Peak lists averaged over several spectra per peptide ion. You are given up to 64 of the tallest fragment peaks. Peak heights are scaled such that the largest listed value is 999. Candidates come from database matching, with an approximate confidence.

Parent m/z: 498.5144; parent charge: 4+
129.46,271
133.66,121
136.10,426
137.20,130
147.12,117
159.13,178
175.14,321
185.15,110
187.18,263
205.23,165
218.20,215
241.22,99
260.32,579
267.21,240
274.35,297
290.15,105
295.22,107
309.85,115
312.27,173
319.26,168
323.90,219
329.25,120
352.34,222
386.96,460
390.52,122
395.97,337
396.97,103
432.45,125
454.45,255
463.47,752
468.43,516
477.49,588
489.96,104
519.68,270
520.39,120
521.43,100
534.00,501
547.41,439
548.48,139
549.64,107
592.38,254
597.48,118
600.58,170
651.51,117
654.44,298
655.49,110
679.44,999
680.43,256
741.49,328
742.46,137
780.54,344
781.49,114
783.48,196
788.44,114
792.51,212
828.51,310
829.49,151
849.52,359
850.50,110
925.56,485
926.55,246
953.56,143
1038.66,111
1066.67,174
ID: VRGPHVGSYLPSSGVWHR (confidence 0.99)
Mods: none
Elemental formula: C90H135N29O23
Monoisotopic mass: 1990.0286 Da
Explained intensity: 50%
Assignments: 175.14 -> y1, 312.27 -> y2, 597.48 -> y4, 654.44 -> y5, 741.49 -> y6, 828.51 -> y7, 925.56 -> y8, 463.47 -> y8++, 1038.66 -> y9, 547.41 -> b5, 274.35 -> b5++, 323.90 -> b6++, 352.34 -> b7++, 395.97 -> b8++, 953.56 -> b9, 477.49 -> b9++, 1066.67 -> b10, 534.00 -> b10++, 468.43 -> b9-H2O++, 295.22 -> y2-NH3 or b3-H2O, 136.10 -> immonium Y, 159.13 -> immonium W, 548.48 -> b5 isotope, 655.49 -> y5 isotope, 742.46 -> y6 isotope, 829.49 -> y7 isotope, 926.55 -> y8 isotope

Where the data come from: The sample comes from Zea mays. The technique used to fragment the peptides was HCD. Fragment tolerance: 0.5 m/z.